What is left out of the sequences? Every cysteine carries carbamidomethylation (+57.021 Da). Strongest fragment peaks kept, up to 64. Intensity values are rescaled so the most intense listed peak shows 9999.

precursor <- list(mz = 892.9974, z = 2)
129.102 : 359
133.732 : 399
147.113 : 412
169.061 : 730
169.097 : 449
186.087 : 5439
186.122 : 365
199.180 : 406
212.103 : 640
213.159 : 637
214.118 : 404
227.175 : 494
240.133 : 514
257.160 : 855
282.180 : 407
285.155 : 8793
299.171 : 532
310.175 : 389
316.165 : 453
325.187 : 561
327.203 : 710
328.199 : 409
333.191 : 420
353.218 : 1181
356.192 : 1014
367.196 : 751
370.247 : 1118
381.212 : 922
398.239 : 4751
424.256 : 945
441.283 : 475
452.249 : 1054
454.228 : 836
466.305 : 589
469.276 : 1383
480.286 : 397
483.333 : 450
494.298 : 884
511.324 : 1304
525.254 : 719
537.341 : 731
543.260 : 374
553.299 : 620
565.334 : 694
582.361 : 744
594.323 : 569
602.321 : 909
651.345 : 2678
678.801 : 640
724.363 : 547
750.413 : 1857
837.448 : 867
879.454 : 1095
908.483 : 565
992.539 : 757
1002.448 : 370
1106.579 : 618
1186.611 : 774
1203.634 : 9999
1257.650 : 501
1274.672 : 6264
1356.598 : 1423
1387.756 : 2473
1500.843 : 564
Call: ANVLIAPNLEVGNIGYK
Probability correct: 0.99
Runners-up: none
Modifications: none
Formula: C81H133N21O24
Monoisotopic mass: 1783.9832 Da
Precursor error: -1.7 ppm
Backbone bonds with an ion: 15 of 16
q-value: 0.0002
Source protein: Phosphate acetyltransferase (pta, D8DU71)
Measured neutral mass: 1783.980 Da
Peaks accounted for: 129.102 y1-H2O, 147.113 y1, 169.061 b2-NH3, 169.097 int AP, 186.087 b2, 186.122 int NV-CO, 199.180 int LI-CO, 212.103 int PN, 213.159 int VL, 214.118 int NV, 227.175 int LI, 257.160 a3, 282.180 int IAP, 285.155 b3, 310.175 y2, 325.187 int PNL, 327.203 int NVL, 367.196 y3, 370.247 a4, 381.212 b4-NH3, 398.239 b4, 454.228 int PNLE, 480.286 y4, 494.298 b5-NH3, 511.324 b5, 553.299 int PNLEV, 565.334 b6-NH3, 582.361 b6, 594.323 y5, 602.321 y11++, 651.345 y6, 750.413 y7, 879.454 y8, 992.539 y9, 1106.579 y10, 1186.611 y11-NH3, 1203.634 y11, 1257.650 y12-NH3, 1274.672 y12, 1387.756 y13, 1500.843 y14

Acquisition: Organism: Segatella baroniae B14. Experimental condition: strain: B14; material: cells; medium: M2-B. Proteolysis: trypsin. Fragment spectra were generated by HCD and measured on Q Exactive HF.